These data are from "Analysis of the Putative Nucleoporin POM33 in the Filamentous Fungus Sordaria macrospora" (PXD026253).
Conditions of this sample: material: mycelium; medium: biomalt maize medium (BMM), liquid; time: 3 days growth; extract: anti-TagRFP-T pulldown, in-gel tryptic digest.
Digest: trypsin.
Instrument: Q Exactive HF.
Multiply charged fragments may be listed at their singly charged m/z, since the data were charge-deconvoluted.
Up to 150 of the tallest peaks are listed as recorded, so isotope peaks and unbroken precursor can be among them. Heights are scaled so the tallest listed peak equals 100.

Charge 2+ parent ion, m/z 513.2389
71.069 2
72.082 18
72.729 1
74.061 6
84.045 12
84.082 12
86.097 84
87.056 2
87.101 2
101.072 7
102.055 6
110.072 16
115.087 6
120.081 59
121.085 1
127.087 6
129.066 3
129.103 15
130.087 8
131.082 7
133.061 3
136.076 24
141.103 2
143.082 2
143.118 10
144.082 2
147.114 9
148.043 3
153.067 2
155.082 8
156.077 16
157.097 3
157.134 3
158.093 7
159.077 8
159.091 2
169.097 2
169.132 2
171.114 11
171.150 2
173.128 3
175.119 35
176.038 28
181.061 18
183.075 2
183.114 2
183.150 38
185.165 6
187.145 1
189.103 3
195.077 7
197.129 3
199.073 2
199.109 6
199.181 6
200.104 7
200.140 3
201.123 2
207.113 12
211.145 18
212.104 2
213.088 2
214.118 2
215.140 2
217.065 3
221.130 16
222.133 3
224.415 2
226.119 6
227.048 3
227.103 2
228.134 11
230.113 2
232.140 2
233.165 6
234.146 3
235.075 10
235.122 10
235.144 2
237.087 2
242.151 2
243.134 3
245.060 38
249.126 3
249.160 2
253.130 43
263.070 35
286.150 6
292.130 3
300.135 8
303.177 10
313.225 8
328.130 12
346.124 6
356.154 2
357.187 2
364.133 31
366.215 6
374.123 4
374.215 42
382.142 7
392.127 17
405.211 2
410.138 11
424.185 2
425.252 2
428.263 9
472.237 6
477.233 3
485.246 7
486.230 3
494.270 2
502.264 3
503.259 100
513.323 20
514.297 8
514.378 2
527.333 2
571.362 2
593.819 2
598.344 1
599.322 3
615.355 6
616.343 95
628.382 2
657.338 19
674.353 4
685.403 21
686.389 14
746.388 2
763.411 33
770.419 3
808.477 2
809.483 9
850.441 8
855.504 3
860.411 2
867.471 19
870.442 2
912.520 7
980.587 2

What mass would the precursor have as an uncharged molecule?
The neutral mass is 1024.463 Da, from (m/z − 1.00728) × 2.

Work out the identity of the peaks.
175.12 y1 +R; 303.18 y2 +Q; 374.22 y3 +A; 503.26 y4 +E; 616.34 y5 +I; 763.41 y6 +F; 850.44 y7 +S; 176.04 b1 +[Formyl]-M[Oxidation]; 263.07 b2 +S; 410.14 b3 +F; 158.09 y1-NH3; 286.15 y2-NH3; 357.19 y3-NH3; 485.25 y4-H2O; 486.23 y4-NH3; 599.32 y5-NH3; 746.39 y6-NH3; 199.07 b2-CH4SO; 245.06 b2-H2O; 392.13 b3-H2O; 148.04 a1; 235.08 a2; 382.14 a3; 200.10 int. AQ; 215.14 int. IE-CO; 243.13 int. IE; 477.23 int. SFIE; 84.05 immonium E-H2O; 86.10 immonium L/I; 101.07 immonium Q; 102.06 immonium E; 120.08 immonium F; 87.10 immonium L/I isotope; 121.09 immonium F isotope

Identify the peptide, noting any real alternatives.
[Formyl]-M[Oxidation]SFIEAQR [90%]

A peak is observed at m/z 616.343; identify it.
m/z 616.343 is due to y5, that is, the last 5 residues (IEAQR), charge 1+.